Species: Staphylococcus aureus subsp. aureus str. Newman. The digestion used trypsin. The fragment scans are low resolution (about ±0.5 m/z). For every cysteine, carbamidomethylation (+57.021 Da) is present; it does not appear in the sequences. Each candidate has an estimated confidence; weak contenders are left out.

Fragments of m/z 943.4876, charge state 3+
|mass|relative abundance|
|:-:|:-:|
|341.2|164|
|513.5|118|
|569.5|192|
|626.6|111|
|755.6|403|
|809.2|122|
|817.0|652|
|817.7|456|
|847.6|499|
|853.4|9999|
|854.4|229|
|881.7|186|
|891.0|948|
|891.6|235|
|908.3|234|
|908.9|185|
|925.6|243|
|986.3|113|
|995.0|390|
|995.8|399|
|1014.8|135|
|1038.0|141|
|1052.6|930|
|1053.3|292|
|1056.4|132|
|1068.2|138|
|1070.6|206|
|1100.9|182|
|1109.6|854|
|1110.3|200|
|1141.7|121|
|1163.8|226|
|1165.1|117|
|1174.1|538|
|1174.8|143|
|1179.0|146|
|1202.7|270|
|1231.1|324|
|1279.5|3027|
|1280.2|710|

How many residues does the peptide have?
The peptide is 25 residues long.

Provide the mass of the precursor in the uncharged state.
Neutral mass = 3 × (m/z − 1.00728) = 2827.441 Da.

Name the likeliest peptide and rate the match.
TGLPNELDLNEPER(+10)VAESVELMNLK(+8) [very high]

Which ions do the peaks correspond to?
{"y6": 755.6, "y14(2+)": 817.0, "y22(3+)": 853.4, "y23(3+)": 891.0, "a9": 925.6, "y17(2+)": 995.0, "y18(2+) or y9-18": 1052.6, "y9": 1070.6, "y19(2+)": 1109.6, "y20(2+)": 1174.1, "y22(2+)": 1279.5}